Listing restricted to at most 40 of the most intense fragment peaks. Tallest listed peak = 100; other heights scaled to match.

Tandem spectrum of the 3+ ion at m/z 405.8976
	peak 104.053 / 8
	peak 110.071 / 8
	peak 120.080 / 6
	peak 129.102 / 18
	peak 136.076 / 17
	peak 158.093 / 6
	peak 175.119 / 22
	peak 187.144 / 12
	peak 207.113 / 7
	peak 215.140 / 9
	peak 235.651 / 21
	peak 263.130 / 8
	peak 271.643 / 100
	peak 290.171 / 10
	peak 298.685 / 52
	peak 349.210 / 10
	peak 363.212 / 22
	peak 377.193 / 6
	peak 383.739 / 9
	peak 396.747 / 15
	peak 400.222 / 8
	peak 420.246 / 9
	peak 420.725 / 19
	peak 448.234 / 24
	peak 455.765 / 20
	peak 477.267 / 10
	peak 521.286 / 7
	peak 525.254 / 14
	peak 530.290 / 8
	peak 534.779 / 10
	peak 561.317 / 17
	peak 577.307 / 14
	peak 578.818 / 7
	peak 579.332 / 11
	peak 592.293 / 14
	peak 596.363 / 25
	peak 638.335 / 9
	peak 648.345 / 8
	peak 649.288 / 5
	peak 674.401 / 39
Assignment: RRNDILAAMR
Conf.: 0.99
PTMs: none; Formula: C49H90N20O14S; Share of listed intensity explained: 47%; Protein's organism: Akkermansia muciniphila; Order not shown by the fragments: R2-D4
Fragment matches: 271.64 [b(4) 2+] | 674.40 [y(6)] | 448.23 [y(4)] | 175.12 [y(1)] | 455.77 [b(8) 2+] | 561.32 [y(5)] | 525.25 [b(4)-NH3] | 638.34 [b(5)-NH3] | 420.25 [b(7) 2+] | 104.05 [imm(M)] | 530.29 [y(9) 2+] | 400.22 [p-NH3 3+] | 263.13 [b(4)-NH3 2+] | 521.29 [b(9) 2+] | 377.19 [y(3)] | 158.09 [y(1)-NH3]

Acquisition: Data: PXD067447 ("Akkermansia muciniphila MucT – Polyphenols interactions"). Source organism: Akkermansia muciniphila ATCC BAA-835. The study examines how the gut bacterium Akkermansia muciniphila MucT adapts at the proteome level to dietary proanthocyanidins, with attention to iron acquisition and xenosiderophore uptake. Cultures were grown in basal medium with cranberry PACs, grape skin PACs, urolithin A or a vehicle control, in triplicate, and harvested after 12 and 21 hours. Sample conditions: strain: MucT (ATCC BAA-835); material: cells; medium: basal medium; treatment: vehicle control; time: 21 h. Cleaved with trypsin. Instrument used: Orbitrap Exploris 480. Fragmentation used: HCD.